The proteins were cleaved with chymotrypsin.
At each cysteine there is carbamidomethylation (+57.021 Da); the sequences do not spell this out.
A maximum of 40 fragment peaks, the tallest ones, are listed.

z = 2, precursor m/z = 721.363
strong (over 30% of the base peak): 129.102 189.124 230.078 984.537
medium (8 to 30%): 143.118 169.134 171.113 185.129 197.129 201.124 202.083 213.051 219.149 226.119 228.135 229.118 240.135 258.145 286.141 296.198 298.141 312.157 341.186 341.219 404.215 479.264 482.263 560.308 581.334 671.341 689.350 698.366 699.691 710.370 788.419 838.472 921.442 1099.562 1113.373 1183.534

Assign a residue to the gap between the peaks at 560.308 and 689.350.
Gap: 129.042 | Match: glutamate (E) | Residue mass: 129.043

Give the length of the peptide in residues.
A total of 13 residues.

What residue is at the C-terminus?
Q (glutamine).

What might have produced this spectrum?
DNIDPVVEGVEKQ
Estimated confidence: very high

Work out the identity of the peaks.
mz,ion
404.215,y3
560.308,y5
689.350,y6
788.419,y7
984.537,y9
1099.562,y10
230.078,b2
258.145,y2-NH3
671.341,y6-H2O
213.051,b2-NH3
921.442,b9-H2O
202.083,a2
286.141,internal VEG
296.198,internal PVV
312.157,internal DPV
482.263,internal PVVEG
581.334,internal PVVEGV